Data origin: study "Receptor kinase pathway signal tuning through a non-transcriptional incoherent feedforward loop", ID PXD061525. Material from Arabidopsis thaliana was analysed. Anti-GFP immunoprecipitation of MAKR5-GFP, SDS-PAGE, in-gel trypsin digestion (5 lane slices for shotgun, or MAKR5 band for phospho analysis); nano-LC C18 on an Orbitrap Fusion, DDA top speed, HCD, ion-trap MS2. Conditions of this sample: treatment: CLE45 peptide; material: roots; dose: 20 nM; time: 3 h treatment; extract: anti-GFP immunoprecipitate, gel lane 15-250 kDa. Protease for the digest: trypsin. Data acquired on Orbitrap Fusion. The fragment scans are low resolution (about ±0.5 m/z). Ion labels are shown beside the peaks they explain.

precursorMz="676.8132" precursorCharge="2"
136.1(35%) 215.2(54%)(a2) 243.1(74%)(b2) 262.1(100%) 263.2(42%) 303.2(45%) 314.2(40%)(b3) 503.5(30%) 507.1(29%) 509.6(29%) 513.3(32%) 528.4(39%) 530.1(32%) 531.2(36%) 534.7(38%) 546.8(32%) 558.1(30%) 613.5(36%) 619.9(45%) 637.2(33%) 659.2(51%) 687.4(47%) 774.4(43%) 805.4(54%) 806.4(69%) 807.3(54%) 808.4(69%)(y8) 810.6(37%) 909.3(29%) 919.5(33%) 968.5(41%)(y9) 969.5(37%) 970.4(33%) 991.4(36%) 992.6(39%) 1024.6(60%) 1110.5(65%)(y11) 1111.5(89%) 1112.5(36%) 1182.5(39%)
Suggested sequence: LEAAC(cam)MGTVESGK (confidence 0.90)
Modified residues: carbamidomethylation on C5 | Elemental formula: C54H93N15O21S2 | Calculated mass: 1351.6112 Da | Bond coverage: 4 of 12 | Order not fixed by the main ion series: L1-E2, M6-K13